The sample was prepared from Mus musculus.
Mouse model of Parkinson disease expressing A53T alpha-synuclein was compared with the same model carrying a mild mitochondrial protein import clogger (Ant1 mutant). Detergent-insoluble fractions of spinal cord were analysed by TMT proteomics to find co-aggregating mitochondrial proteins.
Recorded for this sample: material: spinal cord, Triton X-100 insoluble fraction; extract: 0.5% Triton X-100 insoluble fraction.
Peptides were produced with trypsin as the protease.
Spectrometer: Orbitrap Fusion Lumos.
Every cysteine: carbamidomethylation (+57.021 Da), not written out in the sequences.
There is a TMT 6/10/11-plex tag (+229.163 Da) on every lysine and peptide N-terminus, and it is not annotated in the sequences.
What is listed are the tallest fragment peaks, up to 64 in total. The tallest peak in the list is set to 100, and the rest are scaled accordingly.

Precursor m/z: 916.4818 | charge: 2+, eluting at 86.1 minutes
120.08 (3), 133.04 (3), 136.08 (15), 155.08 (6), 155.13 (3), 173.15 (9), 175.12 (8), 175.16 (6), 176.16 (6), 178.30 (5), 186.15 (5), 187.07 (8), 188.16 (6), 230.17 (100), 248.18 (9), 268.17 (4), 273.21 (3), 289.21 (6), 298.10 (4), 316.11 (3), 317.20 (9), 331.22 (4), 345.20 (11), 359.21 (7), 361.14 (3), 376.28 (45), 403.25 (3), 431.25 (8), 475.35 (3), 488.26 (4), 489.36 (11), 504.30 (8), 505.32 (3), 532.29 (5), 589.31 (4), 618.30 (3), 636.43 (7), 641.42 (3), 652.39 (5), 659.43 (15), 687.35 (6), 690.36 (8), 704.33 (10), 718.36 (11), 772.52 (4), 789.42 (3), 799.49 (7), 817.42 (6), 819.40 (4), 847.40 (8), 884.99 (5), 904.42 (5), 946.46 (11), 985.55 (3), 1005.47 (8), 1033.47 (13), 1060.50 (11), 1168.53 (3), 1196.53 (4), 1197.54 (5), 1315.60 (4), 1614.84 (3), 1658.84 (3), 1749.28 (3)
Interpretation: SNTGEEGEYFLK (99%)
Calculated mass: 1830.9405 Da; Precursor mass error: +4.6 ppm; Matched intensity: 60%; Backbone bonds with an ion: 11 of 11; Species: Mus musculus; Precursor neutral mass: 1830.949 Da
Peak identities: {"imm. F": 120.08, "imm. Y": 136.08, "tag ion": 230.17, "a1": 289.21, "int(GEE-H2O)": 298.10, "int(GEE)": 316.11, "b1": 317.20, "y1": 376.28, "a2": 403.25, "b2": 431.25, "y2": 489.36, "a3": 504.30, "b3": 532.29, "b4": 589.31, "y3": 636.43, "a5": 690.36, "b5": 718.36, "y4": 799.49, "a6": 819.40, "b6": 847.40, "b7": 904.42, "y6": 985.55, "a8": 1005.47, "b8": 1033.47, "a9": 1168.53, "b9": 1196.53, "b9 M+1": 1197.54}